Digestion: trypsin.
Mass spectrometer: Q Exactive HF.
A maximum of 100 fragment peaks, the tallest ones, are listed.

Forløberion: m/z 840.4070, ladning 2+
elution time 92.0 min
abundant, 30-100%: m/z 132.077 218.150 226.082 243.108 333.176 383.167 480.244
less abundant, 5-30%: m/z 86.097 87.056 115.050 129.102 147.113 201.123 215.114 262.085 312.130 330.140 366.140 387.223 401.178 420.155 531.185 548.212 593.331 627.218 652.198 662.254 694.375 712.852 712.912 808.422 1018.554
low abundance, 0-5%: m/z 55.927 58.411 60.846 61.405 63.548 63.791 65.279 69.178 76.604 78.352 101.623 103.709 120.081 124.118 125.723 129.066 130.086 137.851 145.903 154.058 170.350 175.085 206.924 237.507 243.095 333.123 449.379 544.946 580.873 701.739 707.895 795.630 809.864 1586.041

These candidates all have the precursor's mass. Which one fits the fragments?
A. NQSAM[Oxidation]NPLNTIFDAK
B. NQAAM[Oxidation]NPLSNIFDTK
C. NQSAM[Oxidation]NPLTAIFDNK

NQSAM[Oxidation]NPLNTIFDAK (A).

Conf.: secure, 99%
Peak assignments: 86.097 = imm. L/I, 87.056 = a1, 120.081 = imm. F, 129.102 = y1-H2O, 130.086 = y1-NH3, 147.113 = y1, 201.123 = y2-NH3, 215.114 = a2, 218.150 = y2, 226.082 = b2-NH3, 243.108 = b2, 262.085 = int M[Oxidation]N, 312.130 = b3-H2O, 330.140 = b3, 333.123 = int AM[Oxidation]N, 333.176 = y3, 383.167 = b4-H2O, 401.178 = b4, 420.155 = int SAM[Oxidation]N, 480.244 = y4, 531.185 = b5-NH3, 548.212 = b5, 593.331 = y5, 662.254 = b6, 694.375 = y6, 808.422 = y7, 1018.554 = y9